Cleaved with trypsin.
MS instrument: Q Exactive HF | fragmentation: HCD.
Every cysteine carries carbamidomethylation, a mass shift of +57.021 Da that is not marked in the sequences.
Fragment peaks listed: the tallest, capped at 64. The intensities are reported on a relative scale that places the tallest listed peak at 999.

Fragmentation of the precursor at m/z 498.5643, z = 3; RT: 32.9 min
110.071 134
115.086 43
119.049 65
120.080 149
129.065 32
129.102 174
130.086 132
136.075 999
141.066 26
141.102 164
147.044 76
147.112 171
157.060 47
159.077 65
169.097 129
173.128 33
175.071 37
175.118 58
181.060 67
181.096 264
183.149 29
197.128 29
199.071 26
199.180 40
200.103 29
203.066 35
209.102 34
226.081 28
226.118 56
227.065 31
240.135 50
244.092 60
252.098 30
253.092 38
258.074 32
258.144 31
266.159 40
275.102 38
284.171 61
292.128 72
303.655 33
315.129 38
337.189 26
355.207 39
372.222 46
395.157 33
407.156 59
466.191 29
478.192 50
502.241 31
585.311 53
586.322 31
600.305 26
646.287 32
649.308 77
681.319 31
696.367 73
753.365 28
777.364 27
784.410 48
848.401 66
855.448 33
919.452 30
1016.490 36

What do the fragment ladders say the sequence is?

The precursor ion at m/z 498.5643 carries charge 3+, so its neutral mass is 1492.671 Da.

y ladder from the C-terminus, baseline water + proton = 19.018:
y1 147.112: +128.094 = K
y2 284.171: +137.059 = H
y3 355.207: +71.036 = A
y4 502.241: +147.034 = M(+15.99)
y5 649.308: +147.067 = F
y6 777.364: +128.056 = Q
y7 848.401: +71.037 = A
y8 919.452: +71.051 = A
y9 1016.490: +97.038 = P
Intact peptide (MH+) less the final y ion: 477.19 = a stretch that the mass alone does not identify

b series, read from the N-terminus, beginning at a proton (1.007):
b2 292.128: +291.121 = a gap that could be Q + Y
b3 407.156: +115.028 = D
b4 478.192: +71.036 = A
b6 646.287: +168.095 = a gap that could be A + P

That gives [291.121]DAPAAQFM(ox)AHK; these steps do not settle the rest.

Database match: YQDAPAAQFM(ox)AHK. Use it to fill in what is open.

YQ accounts for the 291.121 gap (calc. 291.122).
Whole peptide: calculated 1492.677 Da, measured 1492.671.

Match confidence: 0.99
Ion assignments: 110.071 (immonium H); 120.080 (immonium F); 129.102 (y1-H2O); 130.086 (y1-NH3); 136.075 (immonium Y); 141.102 (int(AP-CO)); 147.112 (y1); 169.097 (int(AP)); 200.103 (int(AQ)); 209.102 (int(AH)); 240.135 (int(APA)); 244.092 (int(QD)); 266.159 (y2-H2O); 275.102 (b2-NH3); 284.171 (y2); 292.128 (b2); 315.129 (int(QDA)); 355.207 (y3); 407.156 (b3); 478.192 (b4); 502.241 (y4); 585.311 (y5-CH4SO); 646.287 (b6); 649.308 (y5); 777.364 (y6); 784.410 (y7-CH4SO); 848.401 (y7); 855.448 (y8-CH4SO); 919.452 (y8); 1016.490 (y9)